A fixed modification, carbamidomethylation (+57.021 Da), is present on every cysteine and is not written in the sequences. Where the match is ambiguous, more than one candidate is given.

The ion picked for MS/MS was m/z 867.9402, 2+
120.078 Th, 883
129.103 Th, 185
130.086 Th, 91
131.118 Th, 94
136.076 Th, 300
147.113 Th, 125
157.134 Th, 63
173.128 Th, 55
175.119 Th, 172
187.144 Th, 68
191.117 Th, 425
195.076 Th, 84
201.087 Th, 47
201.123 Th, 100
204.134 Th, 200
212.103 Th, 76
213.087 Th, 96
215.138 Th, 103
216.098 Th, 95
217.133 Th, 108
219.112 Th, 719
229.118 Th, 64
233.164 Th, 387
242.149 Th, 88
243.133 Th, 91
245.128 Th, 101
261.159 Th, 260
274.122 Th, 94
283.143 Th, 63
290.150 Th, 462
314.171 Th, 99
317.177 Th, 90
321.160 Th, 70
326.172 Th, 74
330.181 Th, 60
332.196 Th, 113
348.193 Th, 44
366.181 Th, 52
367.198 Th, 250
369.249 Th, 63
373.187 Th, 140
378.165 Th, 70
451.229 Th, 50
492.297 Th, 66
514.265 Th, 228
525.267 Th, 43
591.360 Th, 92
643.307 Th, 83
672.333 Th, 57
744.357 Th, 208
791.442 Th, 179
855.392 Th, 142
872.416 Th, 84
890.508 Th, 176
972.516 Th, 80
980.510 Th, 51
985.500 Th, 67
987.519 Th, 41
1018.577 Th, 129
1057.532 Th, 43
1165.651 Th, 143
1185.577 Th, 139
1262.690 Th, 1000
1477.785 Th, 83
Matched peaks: 120.08 imm(F), 129.10 y1-18, 130.09 y1-17, 136.08 imm(Y), 147.11 y1, 191.12 a2, 201.09 int(EA), 204.13 y2, 215.14 int(LE-28), 219.11 b2, 233.16 int(FL-28), 242.15 int(IQ), 243.13 int(LE), 261.16 int(FL), 290.15 b3, 314.17 int(LEA), 332.20 int(AFL), 366.18 int(FAF), 367.20 y3, 378.17 int(TEF), 514.27 y4, 643.31 y5, 744.36 y6, 855.39 y7-17, 872.42 y7, 985.50 y8, 1185.58 y10
Top candidate: AFAFLEAIQTEFYGK (confidence 0.99)
Chemical formula: C84H119N17O23 | Precursor error: -0.4 ppm | Explained intensity: 59% | Bonds covered: 11 of 14 | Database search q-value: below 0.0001 | Stretches of unproven order: A1-F2, F4-L5, E6-A7

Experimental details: The origin of the sample is Schistosoma mansoni. Sample conditions: material: male head; time: adult, 45 days after mouse infection; sex: male. Digest: trypsin.